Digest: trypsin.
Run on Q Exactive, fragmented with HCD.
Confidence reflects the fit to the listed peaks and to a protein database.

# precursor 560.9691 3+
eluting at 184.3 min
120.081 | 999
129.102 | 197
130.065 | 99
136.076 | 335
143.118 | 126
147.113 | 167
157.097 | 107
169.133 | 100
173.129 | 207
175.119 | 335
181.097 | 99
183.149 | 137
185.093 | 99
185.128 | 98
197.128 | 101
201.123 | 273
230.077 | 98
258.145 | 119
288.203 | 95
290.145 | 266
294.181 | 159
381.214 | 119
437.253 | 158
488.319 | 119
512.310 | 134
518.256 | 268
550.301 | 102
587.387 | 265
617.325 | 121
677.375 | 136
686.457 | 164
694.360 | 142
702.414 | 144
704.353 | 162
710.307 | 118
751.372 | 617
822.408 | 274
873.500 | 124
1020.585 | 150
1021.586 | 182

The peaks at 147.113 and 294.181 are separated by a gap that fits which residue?
Gap: 147.068 | Match: phenylalanine (F) | Residue mass: 147.068

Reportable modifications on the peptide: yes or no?
No modification to report.

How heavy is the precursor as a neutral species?
In daltons, 1679.885, from (m/z − 1.00728) × 3.

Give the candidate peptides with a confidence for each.
LSPTLSLFAGGSGQAFK
Posterior probability: 0.99

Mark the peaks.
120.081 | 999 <imm(F)>
129.102 | 197 <y(1)-H2O>
130.065 | 99 <?>
136.076 | 335 <?>
143.118 | 126 <?>
147.113 | 167 <y(1)>
157.097 | 107 <internal SP-CO>
169.133 | 100 <?>
173.129 | 207 <a(2)>
175.119 | 335 <?>
181.097 | 99 <?>
183.149 | 137 <?>
185.093 | 99 <internal SP>
185.128 | 98 <?>
197.128 | 101 <?>
201.123 | 273 <b(2)>
230.077 | 98 <?>
258.145 | 119 <?>
288.203 | 95 <?>
290.145 | 266 <?>
294.181 | 159 <y(2)>
381.214 | 119 <b(4)-H2O>
437.253 | 158 <?>
488.319 | 119 <?>
512.310 | 134 <b(5)>
518.256 | 268 <?>
550.301 | 102 <y(5)>
587.387 | 265 <?>
617.325 | 121 <?>
677.375 | 136 <?>
686.457 | 164 <?>
694.360 | 142 <y(7)>
702.414 | 144 <?>
704.353 | 162 <?>
710.307 | 118 <?>
751.372 | 617 <y(8)>
822.408 | 274 <y(9)>
873.500 | 124 <?>
1020.585 | 150 <?>
1021.586 | 182 <?>

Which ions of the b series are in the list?
b2 and b5.